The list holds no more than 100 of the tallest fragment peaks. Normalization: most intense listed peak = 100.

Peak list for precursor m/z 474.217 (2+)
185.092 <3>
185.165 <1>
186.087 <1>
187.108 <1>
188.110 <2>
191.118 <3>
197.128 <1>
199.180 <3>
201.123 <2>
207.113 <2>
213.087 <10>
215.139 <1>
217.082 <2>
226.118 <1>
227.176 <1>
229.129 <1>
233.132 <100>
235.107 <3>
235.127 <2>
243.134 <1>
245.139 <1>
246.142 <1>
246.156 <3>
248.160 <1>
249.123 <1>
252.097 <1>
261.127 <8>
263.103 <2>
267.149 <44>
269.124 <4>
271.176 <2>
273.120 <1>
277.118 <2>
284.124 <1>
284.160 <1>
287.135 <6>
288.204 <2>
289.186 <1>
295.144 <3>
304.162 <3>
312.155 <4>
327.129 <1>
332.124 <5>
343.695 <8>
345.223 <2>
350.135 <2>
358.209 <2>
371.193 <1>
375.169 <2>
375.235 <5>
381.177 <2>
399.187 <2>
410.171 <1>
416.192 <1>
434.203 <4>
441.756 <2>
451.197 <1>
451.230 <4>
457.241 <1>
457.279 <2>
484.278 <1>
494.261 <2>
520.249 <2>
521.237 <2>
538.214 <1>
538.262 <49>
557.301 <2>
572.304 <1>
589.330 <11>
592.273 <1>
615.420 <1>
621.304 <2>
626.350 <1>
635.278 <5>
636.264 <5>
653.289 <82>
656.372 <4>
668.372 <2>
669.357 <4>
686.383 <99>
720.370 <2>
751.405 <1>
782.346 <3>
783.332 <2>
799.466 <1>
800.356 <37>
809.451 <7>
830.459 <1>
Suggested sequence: FFDSFER [very strong]
Modified residues: none; Theoretical neutral mass: 946.4185 Da; Explained intensity: 44%; Measured neutral mass: 946.419 Da
Peak assignments: 207.113 -> int(SF-28), 235.107 -> int(SF), 249.123 -> int(FE-28), 263.103 -> int(FD), 267.149 -> a2, 277.118 -> int(FE), 287.135 -> y2-17, 295.144 -> b2, 304.162 -> y2, 332.124 -> int(FDS-18), 350.135 -> int(FDS), 410.171 -> b3, 434.203 -> y3-17, 451.230 -> y3, 520.249 -> y4-18, 521.237 -> y4-17, 538.262 -> y4, 635.278 -> y5-18, 636.264 -> y5-17, 653.289 -> y5, 782.346 -> y6-18, 783.332 -> y6-17, 800.356 -> y6
Likely co-fragmented peptide: M(+15.99)IPDVSLR (2+, m/z 473.76): 261.127 -> b2, 288.204 -> y2, 375.235 -> y3, 589.330 -> y5, 686.383 -> y6, 799.466 -> y7

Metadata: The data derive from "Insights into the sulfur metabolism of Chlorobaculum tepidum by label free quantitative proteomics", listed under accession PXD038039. The sample was taken from Chlorobaculum tepidum TLS. Experimental condition: material: whole cell lysate; time: 40 hours post incubation. Proteins were subjected to digestion with trypsin. The peptide ions were fragmented by HCD.